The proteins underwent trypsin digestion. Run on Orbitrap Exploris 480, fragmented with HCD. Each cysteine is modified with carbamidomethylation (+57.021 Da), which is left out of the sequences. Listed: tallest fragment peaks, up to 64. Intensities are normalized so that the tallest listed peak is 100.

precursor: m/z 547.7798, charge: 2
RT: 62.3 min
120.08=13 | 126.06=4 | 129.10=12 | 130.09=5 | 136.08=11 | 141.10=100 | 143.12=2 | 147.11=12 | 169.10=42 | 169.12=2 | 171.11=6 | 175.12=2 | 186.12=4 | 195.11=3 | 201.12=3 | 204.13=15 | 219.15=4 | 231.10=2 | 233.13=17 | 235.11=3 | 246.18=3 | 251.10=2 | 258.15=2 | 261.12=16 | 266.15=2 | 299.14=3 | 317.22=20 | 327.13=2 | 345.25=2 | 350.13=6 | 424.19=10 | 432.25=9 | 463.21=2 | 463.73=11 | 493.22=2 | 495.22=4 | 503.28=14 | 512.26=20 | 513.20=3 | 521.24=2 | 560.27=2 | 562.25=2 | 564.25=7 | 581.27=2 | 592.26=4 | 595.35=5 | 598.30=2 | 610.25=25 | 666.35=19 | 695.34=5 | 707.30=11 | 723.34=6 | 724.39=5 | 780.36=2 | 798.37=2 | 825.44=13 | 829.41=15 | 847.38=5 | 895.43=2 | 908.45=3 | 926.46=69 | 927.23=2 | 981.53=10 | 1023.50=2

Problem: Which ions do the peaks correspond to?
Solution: 147.11 -> y1 +K | 204.13 -> y2 +G | 317.22 -> y3 +L | 432.25 -> y4 +D | 503.28 -> y5 +A | 666.35 -> y6 +Y | 829.41 -> y7 +Y | 926.46 -> y8 +P | 463.73 -> y8^2 | 512.26 -> y9^2 +P | 169.10 -> b2 +AP | 266.15 -> b3 +P | 129.10 -> y1-H2O | 130.09 -> y1-NH3 | 186.12 -> y2-H2O | 908.45 -> y8-H2O | 141.10 -> a2 | 195.11 -> int. PP | 233.13 -> int. PY-CO | 235.11 -> int. YA | 261.12 -> int. PY | 299.14 -> int. YY-CO | 327.13 -> int. YY | 424.19 -> int. PYY | 495.22 -> int. PYYA | 513.20 -> int. YYAD | 521.24 -> int. PPYY | 610.25 -> int. PYYAD | 707.30 -> int. PPYYAD | 723.34 -> int. PYYADL | 136.08 -> imm. Y

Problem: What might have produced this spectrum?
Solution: APPYYADLGK
How sure: high, 99%
Likely co-fragmented peptide: LGVTESYVVK (2+), giving 171.11 -> b2 | 246.18 -> y2 | 345.25 -> y3 | 595.35 -> y5 | 724.39 -> y6 | 825.44 -> y7 | 981.53 -> y9